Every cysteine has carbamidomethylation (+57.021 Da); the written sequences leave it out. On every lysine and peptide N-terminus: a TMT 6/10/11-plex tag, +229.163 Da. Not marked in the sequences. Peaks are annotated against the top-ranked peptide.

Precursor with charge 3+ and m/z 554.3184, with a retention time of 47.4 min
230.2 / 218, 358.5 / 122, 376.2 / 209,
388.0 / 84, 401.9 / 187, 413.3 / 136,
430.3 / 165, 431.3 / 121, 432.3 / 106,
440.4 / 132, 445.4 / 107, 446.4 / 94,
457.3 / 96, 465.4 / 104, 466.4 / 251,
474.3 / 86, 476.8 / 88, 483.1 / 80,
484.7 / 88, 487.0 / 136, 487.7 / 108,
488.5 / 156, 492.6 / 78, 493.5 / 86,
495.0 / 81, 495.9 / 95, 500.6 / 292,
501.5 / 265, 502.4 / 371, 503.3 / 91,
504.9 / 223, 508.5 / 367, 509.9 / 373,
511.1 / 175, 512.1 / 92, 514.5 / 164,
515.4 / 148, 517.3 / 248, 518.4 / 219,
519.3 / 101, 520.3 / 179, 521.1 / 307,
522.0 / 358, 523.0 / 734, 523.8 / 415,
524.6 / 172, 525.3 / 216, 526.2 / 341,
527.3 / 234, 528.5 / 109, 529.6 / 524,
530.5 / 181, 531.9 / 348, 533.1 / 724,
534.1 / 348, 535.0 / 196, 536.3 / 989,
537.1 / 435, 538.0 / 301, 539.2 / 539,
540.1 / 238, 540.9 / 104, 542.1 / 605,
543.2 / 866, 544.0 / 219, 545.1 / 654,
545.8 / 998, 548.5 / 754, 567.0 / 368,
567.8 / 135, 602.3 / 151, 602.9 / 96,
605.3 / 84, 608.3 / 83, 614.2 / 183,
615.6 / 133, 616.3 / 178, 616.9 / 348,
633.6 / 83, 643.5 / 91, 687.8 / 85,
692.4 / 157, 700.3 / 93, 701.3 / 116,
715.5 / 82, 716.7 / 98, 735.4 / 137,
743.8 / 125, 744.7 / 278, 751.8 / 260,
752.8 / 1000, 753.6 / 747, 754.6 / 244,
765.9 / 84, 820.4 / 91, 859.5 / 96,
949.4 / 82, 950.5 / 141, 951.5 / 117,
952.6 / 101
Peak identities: 643.5: y6, 859.5: y8 +SE, 401.9: b3^2 +KSQ, 445.4: b4^2 +S, 509.9: b5^2 +E, 567.0: b6^2 +N, 430.3: y4 or y8^2, 548.5: parent-18^3
Leading candidate: KSQSENVPASR
Probability: 0.90
Other possibilities: nothing close
Modified residues: only the fixed ones
Formula: C64[13C]8H123N19[15N]2O23
Precursor mass error: +1.4 ppm
Matched intensity: 9%
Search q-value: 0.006
Source protein: Zinc finger protein 292 (ZNF292, O60281)
Position in protein: 1991-2001
Taxon: Homo sapiens

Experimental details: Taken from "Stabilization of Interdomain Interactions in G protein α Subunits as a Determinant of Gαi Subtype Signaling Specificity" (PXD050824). The sample comes from Homo sapiens. The protease here was trypsin. Acquisition: CID on Orbitrap Fusion. Fragment masses are of low resolution, good to about 0.5 m/z.